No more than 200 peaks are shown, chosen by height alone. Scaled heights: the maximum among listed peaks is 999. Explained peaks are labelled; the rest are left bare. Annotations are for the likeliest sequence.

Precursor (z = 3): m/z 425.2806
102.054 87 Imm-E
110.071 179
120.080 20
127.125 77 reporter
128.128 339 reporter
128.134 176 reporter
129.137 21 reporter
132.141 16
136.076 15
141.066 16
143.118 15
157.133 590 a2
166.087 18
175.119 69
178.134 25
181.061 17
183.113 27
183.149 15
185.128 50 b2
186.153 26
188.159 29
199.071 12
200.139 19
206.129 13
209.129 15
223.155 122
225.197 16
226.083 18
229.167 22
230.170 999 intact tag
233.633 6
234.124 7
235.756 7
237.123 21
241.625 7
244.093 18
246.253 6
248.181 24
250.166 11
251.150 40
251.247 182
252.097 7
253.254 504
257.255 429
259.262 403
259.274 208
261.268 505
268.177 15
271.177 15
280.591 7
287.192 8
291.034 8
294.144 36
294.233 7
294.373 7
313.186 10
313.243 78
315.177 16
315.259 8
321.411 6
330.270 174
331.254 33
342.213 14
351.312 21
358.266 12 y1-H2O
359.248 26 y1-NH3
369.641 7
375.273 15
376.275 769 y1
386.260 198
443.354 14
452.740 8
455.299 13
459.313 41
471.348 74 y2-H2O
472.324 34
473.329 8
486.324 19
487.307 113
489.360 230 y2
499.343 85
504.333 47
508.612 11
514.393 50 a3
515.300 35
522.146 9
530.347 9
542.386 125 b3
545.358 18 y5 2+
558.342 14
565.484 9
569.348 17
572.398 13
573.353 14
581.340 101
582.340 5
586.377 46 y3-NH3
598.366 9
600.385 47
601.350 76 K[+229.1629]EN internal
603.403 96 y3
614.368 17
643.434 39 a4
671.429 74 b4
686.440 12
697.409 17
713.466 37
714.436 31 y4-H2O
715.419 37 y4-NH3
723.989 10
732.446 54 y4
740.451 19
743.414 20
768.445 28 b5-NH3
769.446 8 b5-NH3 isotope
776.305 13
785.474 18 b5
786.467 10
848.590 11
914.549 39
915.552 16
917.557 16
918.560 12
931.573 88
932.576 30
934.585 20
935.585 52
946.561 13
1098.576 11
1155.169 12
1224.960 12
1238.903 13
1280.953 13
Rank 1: AIK[+229.1629]ENIK[+229.1629] [0.99]
PTMs: a TMT 6/10/11-plex tag on K3 and a TMT 6/10/11-plex tag on K7
Elemental formula: C52[13C]8H106N12[15N]2O15
Monoisotopic mass: 1272.8171 Da
Bond coverage: 5 of 6
Protein's organism: Mytilus galloprovincialis

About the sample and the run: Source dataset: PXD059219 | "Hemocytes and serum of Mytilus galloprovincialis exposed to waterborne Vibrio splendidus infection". The specimen is from Mytilus galloprovincialis. Hemolymph pools centrifuged into hemocytes and serum; urea/thiourea/CHAPS lysis, acetone precipitation, TCEP/IAA, trypsin digestion; TMT-10plex labelling (5 control, 5 infected), high-pH reversed-phase fractionation into 8 fractions; nanoLC-MS/MS on LTQ-Orbitrap Elite. Recorded for this sample: run type: fraction series; material: hemocytes; tmt mix: 5 control and 5 Vibrio splendidus infected pools; fraction: high pH fraction 5. The protease here was trypsin. Mass spectrometer used: LTQ Orbitrap Elite.